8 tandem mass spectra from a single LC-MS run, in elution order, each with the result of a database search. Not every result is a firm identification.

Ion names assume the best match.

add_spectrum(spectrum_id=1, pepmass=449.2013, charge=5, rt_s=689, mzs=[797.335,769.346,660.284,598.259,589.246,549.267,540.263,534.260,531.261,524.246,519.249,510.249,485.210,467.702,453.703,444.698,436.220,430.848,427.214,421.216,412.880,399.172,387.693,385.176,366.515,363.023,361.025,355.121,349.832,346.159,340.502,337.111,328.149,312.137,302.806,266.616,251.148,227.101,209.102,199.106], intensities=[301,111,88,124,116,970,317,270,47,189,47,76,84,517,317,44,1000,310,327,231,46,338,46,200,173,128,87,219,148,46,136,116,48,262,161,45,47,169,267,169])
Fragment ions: 199.106 internal PE-CO, 209.102 b(2), 227.101 internal PE, 251.148 internal HL, 266.616 b(5)(2+), 312.137 b(9)(3+), 328.149 b(3)-H2O, 346.159 b(3), 349.832 b(10)(3+), 385.176 b(4)-H2O, 387.693 y(7)-H3PO4(2+), 399.172 b(8)(2+), 436.220 y(8)-H3PO4(2+), 467.702 b(9)(2+), 485.210 y(8)(2+), 524.246 b(10)(2+), 549.267 y(10)-H3PO4(2+), 589.246 y(10)-H2O(2+), 598.259 y(10)(2+), 660.284 b(7), 769.346 a(8), 797.335 b(8)
Possible peptides:
1. AHHGEAGHHLPEPS(+79.97)SRETGR [doubtful]
2. AHHGEAGHHLPEPSS(+79.97)RETGR [doubtful]
3. AHHGEAGHHLPEPSSRET(+79.97)GR [doubtful]
The site of the modification is ambiguous.
Neutral mass: 2240.970 Da

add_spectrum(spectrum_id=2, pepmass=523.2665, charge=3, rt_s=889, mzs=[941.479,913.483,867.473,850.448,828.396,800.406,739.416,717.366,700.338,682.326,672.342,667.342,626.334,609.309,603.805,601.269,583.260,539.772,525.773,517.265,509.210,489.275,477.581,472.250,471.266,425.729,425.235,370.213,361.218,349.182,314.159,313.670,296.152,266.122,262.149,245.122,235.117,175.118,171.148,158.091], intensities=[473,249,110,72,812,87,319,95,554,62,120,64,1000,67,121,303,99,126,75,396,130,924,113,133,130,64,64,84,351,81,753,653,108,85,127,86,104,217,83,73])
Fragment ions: 158.091 y(1)-NH3, 175.118 y(1), 235.117 b(2), 245.122 y(2)-NH3, 262.149 y(2), 266.122 internal HQ, 313.670 y(5)(2+), 314.159 b(3)-H2O, 361.218 y(3), 370.213 y(6)(2+), 425.729 y(7)(2+), 471.266 y(4)-H2O, 472.250 y(4)-NH3, 477.581 y(13)(3+), 489.275 y(4), 517.265 p-H2O(3+), 601.269 b(6)-H2O, 609.309 y(5)-NH3, 626.334 y(5), 667.342 y(12)(2+), 700.338 b(7)-H2O, 739.416 y(6), 850.448 y(7)
Possible peptides:
1. HPPEASVQ(-17.03)IHQVSR [leaning]
Neutral mass: 1566.778 Da

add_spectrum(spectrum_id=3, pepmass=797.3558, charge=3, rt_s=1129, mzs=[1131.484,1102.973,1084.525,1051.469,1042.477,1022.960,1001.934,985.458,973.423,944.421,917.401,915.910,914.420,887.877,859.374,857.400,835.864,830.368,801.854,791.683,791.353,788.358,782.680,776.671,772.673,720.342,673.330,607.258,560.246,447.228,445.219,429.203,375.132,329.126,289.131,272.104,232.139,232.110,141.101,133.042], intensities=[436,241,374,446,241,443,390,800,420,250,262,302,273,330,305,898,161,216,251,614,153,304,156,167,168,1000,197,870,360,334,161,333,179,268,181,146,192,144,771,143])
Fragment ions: 133.042 immonium C(cam), 232.139 y(2), 329.126 b(2)-NH3, 375.132 internal C(+57.02)VD, 429.203 y(7)(2+), 445.219 b(3), 447.228 y(4), 560.246 b(4), 607.258 y(5), 673.330 b(5), 720.342 y(6), 788.358 b(6), 791.353 p-H2O(3+), 791.683 p-NH3(3+), 801.854 y(13)(2+), 835.864 b(13)(2+), 857.400 y(7), 859.374 y(14)(2+), 915.910 y(15)(2+), 917.401 b(7), 973.423 y(16)(2+), 985.458 y(8), 1022.960 y(17)(2+), 1084.525 y(9), 1102.973 y(18)(2+)
Possible peptides:
1. (+57.02)-KC(+57.02)VDIDEC(+57.02)TQVQHLC(+57.02)SQGR [tentative]
2. K(+57.02)C(+57.02)VDIDEC(+57.02)TQVQHLC(+57.02)SQGR [doubtful]
3. KC(+57.02)VD(+57.02)IDEC(+57.02)TQVQHLC(+57.02)SQGR [doubtful]
The site of the modification is ambiguous.
Neutral mass: 2389.046 Da

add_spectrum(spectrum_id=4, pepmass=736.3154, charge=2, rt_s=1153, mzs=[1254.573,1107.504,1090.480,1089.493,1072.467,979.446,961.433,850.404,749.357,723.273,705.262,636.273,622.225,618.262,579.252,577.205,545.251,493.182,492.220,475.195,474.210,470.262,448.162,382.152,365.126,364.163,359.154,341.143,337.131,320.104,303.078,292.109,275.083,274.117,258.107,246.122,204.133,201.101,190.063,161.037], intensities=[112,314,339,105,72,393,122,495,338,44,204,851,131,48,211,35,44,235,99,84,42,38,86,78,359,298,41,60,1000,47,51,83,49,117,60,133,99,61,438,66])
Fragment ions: 190.063 a(1), 204.133 y(2), 258.107 internal QE, 337.131 a(2), 341.143 internal QET-H2O, 359.154 internal QET, 364.163 y(3), 365.126 b(2), 474.210 y(4)-H2O, 475.195 y(4)-NH3, 492.220 y(4), 493.182 b(3), 545.251 y(10)-H2O(2+), 579.252 y(5), 618.262 y(6)-H2O, 622.225 b(4), 636.273 y(6), 705.262 b(5)-H2O, 723.273 b(5), 749.357 y(7), 850.404 y(8), 961.433 y(9)-H2O, 979.446 y(9), 1089.493 y(10)-H2O, 1090.480 y(10)-NH3, 1107.504 y(10), 1254.573 y(11)
Possible peptides:
1. (+57.02)-C(+57.02)FQETIGSQC(+57.02)GK [leaning]
Neutral mass: 1470.616 Da

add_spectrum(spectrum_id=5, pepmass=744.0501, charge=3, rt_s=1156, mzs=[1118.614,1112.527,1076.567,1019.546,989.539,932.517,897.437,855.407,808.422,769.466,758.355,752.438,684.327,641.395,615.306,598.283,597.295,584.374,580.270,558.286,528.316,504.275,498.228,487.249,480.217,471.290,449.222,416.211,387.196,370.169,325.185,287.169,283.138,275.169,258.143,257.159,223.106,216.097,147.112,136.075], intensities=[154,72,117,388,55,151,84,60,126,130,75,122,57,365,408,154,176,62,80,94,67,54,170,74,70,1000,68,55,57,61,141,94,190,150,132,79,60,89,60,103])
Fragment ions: 136.075 immonium Y, 147.112 y(1), 216.097 internal QS, 257.159 y(2)-H2O, 258.143 y(2)-NH3, 275.169 y(2), 283.138 internal QPG, 287.169 b(2), 325.185 internal PVQ, 370.169 internal PGQS, 416.211 b(3), 449.222 b(8)(2+), 471.290 y(4), 487.249 b(4), 498.228 internal PGQSQ, 584.374 y(5), 597.295 b(5)-H2O, 598.283 b(5)-NH3, 615.306 b(5), 641.395 y(6), 808.422 y(15)(2+), 897.437 b(8), 932.517 y(8), 1019.546 y(9), 1112.527 b(10), 1118.614 y(10)
Possible peptides:
1. (+57.02)-TKEAQPGQSQVSYQGLPVQK [tentative]
2. TK(+57.02)EAQPGQSQVSYQGLPVQK [doubtful]
The site of the modification is ambiguous.
Neutral mass: 2229.128 Da

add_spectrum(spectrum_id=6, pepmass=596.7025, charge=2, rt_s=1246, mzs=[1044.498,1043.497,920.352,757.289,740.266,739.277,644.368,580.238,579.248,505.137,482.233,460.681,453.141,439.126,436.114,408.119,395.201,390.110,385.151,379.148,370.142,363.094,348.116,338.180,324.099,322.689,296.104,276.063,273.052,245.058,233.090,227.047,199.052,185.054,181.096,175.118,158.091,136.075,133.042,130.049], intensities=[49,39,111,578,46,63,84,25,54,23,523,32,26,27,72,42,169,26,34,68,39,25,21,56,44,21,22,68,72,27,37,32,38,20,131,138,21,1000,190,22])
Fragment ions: 133.042 immonium C(cam), 136.075 immonium Y, 158.091 y(1)-NH3, 175.118 y(1), 245.058 a(2), 273.052 b(2), 276.063 internal C(+57.02)D, 296.104 internal YC(+57.02)-CO, 324.099 internal YC(+57.02), 338.180 y(2), 363.094 internal C(+57.02)DS, 370.142 y(6)-H2O(2+), 379.148 y(6)(2+), 395.201 y(3), 408.119 a(3), 436.114 b(3), 439.126 internal YC(+57.02)D, 453.141 internal EYC(+57.02), 460.681 y(7)(2+), 482.233 y(4), 579.248 y(5)-H2O, 580.238 y(5)-NH3, 739.277 y(6)-H2O, 740.266 y(6)-NH3, 757.289 y(6), 920.352 y(7)
Possible peptides:
1. C(+39.99)EYC(+57.02)DSGYR [leaning]
Neutral mass: 1191.390 Da

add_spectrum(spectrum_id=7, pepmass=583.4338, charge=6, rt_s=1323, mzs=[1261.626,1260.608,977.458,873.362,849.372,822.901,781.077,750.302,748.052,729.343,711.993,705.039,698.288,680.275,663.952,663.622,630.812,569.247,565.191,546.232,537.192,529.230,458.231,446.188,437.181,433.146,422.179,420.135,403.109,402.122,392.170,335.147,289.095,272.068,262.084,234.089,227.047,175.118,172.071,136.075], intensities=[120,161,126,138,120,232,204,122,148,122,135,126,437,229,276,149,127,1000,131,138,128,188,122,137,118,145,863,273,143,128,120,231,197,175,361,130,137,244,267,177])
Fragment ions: 136.075 immonium Y, 175.118 y(1), 335.147 y(2), 392.170 y(3), 529.230 y(4), 729.343 y(6)
Possible peptides:
1. GKKEEETIVC(+57.02)N(+0.98)TVQNEDGFSHYSLTVHGC(+57.02)R [doubtful]
2. GKKEEETIVC(+57.02)NTVQN(+0.98)EDGFSHYSLTVHGC(+57.02)R [doubtful]
3. GKKEEETIVC(+57.02)NTVQ(+0.98)NEDGFSHYSLTVHGC(+57.02)R [doubtful]
Neutral mass: 3494.559 Da

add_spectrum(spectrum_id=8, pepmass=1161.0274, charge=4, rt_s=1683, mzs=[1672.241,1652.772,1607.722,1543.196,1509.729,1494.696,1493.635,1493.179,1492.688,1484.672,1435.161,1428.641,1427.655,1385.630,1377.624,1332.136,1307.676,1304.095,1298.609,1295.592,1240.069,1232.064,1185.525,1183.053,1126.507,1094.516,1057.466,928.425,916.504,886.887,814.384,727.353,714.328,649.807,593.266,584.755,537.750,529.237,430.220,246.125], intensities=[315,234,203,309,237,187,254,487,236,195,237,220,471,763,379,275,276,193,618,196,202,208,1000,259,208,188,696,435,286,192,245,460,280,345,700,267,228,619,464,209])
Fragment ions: 246.125 a(2), 430.220 b(3), 529.237 b(9)(2+), 584.755 b(10)-NH3(2+), 593.266 b(10)(2+), 649.807 b(11)(2+), 714.328 b(12)(2+), 727.353 b(6), 814.384 b(7), 886.887 b(15)(2+), 916.504 y(8), 928.425 b(8), 1057.466 b(9), 1185.525 b(10), 1240.069 y(20)(2+), 1295.592 y(21)-NH3(2+), 1298.609 b(11), 1304.095 y(21)(2+), 1307.676 y(11), 1385.630 y(22)(2+), 1427.655 b(12), 1435.161 y(23)(2+), 1509.729 y(13), 1543.196 y(25)(2+), 1607.722 y(26)(2+), 1672.241 y(27)(2+)
Possible peptides:
1. C(+57.02)IRPAESNEQIEETDVYQDLC(+57.02)W(+15.99)EHLSDEYVC(+57.02)SRPLVGK [doubtful]
2. C(+57.02)IRPAESNEQIEETDVYQDLC(+57.02)WEH(+15.99)LSDEYVC(+57.02)SRPLVGK [doubtful]
The site of the modification is ambiguous.
Neutral mass: 4640.080 Da

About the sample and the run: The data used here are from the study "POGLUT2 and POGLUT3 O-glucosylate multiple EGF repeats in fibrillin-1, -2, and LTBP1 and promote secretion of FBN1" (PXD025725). Taxon: Homo sapiens. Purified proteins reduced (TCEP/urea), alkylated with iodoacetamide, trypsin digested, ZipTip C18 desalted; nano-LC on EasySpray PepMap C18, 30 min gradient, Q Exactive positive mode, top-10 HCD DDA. Sample conditions: strain: HEK293T; material: recombinant protein purified from conditioned medium; genotype: wild type; protein: LTBP1. Digestion: trypsin. Fragmentation by HCD; spectra measured on Q Exactive.